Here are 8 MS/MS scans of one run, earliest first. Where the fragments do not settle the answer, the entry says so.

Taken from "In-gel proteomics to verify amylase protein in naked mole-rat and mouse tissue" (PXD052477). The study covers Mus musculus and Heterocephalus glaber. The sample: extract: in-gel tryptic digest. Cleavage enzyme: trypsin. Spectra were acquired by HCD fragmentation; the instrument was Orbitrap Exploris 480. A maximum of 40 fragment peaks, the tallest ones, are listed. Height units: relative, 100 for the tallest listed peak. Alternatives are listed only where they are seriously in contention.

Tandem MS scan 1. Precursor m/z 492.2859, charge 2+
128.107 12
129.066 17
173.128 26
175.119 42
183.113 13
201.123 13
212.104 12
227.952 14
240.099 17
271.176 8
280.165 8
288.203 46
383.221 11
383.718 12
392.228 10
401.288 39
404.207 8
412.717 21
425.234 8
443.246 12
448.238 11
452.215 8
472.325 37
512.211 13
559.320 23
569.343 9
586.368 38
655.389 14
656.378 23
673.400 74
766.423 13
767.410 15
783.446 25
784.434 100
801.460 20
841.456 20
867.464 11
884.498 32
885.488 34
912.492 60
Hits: {"VT(-h2o)QSNAILR": 0.75, "VTQS(-h2o)NAILR": 0.05, "something unlisted": 0.20}
Annotation (best match):
784.434  y7-NH3
673.400  y6
288.203  y2
175.119  y1
401.288  y3
586.368  y5
472.325  y4
884.498  y8
783.446  y7-H2O
656.378  y6-NH3
801.460  y7
655.389  y6-H2O
183.113  b2
212.104  T(-h2o)Q internal
867.464  y8-NH3
392.228  y7-H2O++
569.343  y5-NH3
271.176  y2-NH3

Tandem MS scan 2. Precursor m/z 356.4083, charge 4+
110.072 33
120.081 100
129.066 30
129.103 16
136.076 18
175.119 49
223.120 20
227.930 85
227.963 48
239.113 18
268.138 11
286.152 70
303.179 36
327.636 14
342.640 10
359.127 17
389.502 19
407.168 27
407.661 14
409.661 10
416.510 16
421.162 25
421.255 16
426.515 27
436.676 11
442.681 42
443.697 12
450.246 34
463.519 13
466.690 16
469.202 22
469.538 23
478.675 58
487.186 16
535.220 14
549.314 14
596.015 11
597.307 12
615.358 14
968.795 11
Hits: {"QQPHSLEDFQR and a calcium ion in place of two protons (+37.947 Da), position not fixed by the fragments": 0.90}
Annotation:
120.081  F immonium
286.152  y2-NH3
478.675  b8-NH3++
175.119  y1
303.179  y2
450.246  y3
110.072  H immonium
421.162  b7-NH3++
389.502  y9+++
239.113  b2-H2O
466.690  y7++
487.186  b8++
535.220  y8++

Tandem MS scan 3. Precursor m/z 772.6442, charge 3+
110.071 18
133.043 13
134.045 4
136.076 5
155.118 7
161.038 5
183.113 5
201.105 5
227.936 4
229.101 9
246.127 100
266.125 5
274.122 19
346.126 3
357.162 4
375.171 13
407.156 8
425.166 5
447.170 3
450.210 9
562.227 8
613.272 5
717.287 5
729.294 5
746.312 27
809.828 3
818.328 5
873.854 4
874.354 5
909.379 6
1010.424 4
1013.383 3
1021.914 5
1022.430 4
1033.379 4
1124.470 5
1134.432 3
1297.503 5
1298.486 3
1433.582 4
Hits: {"C(cam)LTTDEYN(deam)GHNTYPSHQYD": 0.95}
Elemental formula: C98H134N26O38S | Error: +1.5 ppm
Annotation:
246.127  a2
746.312  y6
274.122  b2
110.071  H immonium
133.043  a1
375.171  b3
450.210  PSHQ internal
562.227  y4
407.156  y3-H2O
909.379  y7
613.272  PSHQY internal
136.076  Y immonium
1124.470  y9
1021.914  y17++
717.287  y12++
729.294  y6-NH3
266.125  HQ internal
425.166  y3
1433.582  y12
357.162  b3-H2O
1010.424  y8
134.045  y1
447.170  TTDE internal
346.126  TDE internal
1013.383  y17-NH3++

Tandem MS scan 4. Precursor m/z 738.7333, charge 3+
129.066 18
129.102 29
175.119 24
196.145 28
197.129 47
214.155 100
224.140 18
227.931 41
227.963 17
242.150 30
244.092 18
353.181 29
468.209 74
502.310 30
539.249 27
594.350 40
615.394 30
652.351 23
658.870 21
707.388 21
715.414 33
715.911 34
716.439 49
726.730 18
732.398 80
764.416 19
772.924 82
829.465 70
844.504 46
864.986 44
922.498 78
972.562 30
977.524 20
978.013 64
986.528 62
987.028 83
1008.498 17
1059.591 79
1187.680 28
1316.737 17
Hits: {"QIQDAIDLEKSQQTLAQKR as its M+1 isotope": 0.95}
Elemental formula: C93H161N29O33
Annotation:
214.155  a2
987.028  y17++ 13C
772.924  y13++
732.398  prec-H2O+++
1059.591  y9
922.498  y16++
468.209  b4-NH3
829.465  y14++
978.013  y17-NH3++
986.528  y17++
716.439  y6
844.504  y7
864.986  y15++
594.350  y10++
715.911  y12++ 13C
715.414  y12++
972.562  y8
502.310  y4
242.150  b2
615.394  y5
353.181  b3-NH3
1187.680  y10
539.249  b5-NH3
175.119  y1
658.870  y11++
977.524  y17-H2O++
764.416  y13-NH3++
244.092  QD internal
224.140  b2-H2O
1316.737  y11
1008.498  b9-H2O

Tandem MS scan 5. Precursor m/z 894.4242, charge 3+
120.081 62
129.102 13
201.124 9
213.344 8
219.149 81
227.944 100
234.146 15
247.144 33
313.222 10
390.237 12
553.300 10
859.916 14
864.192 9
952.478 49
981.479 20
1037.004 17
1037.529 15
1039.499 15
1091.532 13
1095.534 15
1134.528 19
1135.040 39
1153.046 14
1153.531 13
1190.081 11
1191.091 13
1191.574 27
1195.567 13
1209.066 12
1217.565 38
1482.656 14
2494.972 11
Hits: {"FVEDIDSGVHEKEGWPNSTYGVSK as its M+1 isotope": 0.90}
Elemental formula: C119H174N30O41
Annotation:
219.149  a2
120.081  F immonium
952.478  y9
1217.565  y22++
247.144  b2
981.479  y18++
234.146  y2
1095.534  y20++
1153.046  y21++
859.916  y15++
129.102  y1-H2O
1195.567  y11
390.237  y4
1209.066  y22-NH3++
553.300  y5

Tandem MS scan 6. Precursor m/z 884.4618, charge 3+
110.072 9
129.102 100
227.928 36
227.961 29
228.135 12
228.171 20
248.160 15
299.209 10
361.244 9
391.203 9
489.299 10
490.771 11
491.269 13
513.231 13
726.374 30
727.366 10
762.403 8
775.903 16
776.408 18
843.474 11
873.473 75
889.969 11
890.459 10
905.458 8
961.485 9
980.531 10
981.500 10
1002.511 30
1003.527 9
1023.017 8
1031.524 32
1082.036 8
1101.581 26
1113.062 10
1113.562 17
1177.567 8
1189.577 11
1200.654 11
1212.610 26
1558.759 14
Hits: {"VKAQYPGVHIN(deam)NEVVEPSAEQITK": 0.55, "VKAQYPGVHINN(deam)EVVEPSAEQITK": 0.40}
Annotation (best match):
129.102  y1-H2O
873.473  y8
1031.524  y19++
1002.511  y9
726.374  b13++
1212.610  y22++
1101.581  y10
228.171  b2
776.408  y7
1113.562  y20++ 13C
775.903  b14++
248.160  y2
1558.759  y14
491.269  b9++ 13C
513.231  PSAEQ internal
490.771  b9++
889.969  b16++
1200.654  y11
843.474  b8
980.531  b9
299.209  b3
489.299  y4
1113.062  y20++
110.072  H immonium
361.244  y3
1082.036  b20++
1023.017  y19-NH3++

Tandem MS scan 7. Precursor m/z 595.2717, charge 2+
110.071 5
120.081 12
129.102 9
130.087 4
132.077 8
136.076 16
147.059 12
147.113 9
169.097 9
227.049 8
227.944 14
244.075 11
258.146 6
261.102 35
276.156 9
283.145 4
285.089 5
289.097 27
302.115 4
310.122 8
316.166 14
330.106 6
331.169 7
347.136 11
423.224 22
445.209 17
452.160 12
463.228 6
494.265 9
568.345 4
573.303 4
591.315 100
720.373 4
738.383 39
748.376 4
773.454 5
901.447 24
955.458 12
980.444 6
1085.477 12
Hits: {"NC(pam)YFPAFEK": 0.75, "something unlisted": 0.25}
Annotation:
591.315  y5
738.383  y6
261.102  a2
289.097  b2
901.447  y7
423.224  y3
445.209  PAFE internal
136.076  Y immonium
316.166  FPA internal
452.160  b3
120.081  F immonium
169.097  PA internal
147.113  y1
494.265  y4
276.156  y2
129.102  y1-H2O
258.146  y2-H2O
573.303  y5-H2O
720.373  y6-H2O
130.087  y1-NH3

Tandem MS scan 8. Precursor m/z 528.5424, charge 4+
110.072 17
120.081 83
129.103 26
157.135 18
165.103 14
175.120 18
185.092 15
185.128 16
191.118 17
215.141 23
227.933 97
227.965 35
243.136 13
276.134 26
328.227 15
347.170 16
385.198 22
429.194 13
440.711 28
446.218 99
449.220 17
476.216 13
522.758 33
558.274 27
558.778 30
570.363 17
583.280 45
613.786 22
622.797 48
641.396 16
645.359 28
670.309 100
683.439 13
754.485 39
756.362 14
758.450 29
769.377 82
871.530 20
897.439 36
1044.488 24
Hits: {"INKTLLALEAFQVSHPC(pam)R": 0.75, "something unlisted": 0.25}
Annotation:
670.309  y5
446.218  y3
120.081  F immonium
769.377  y6
622.797  y10++
583.280  y4
754.485  b7
897.439  y7
522.758  y8++
558.778  y9++ 13C
440.711  y7-NH3++
558.274  y9++
276.134  FQ internal
215.141  TL internal
385.198  y6++
613.786  y10-H2O++
157.135  LA-CO internal
175.120  y1
110.072  H immonium
449.220  y7++
570.363  b5
185.128  LA internal
347.170  AFQ internal
476.216  EAFQ internal
683.439  b6
429.194  y3-NH3
243.136  LE internal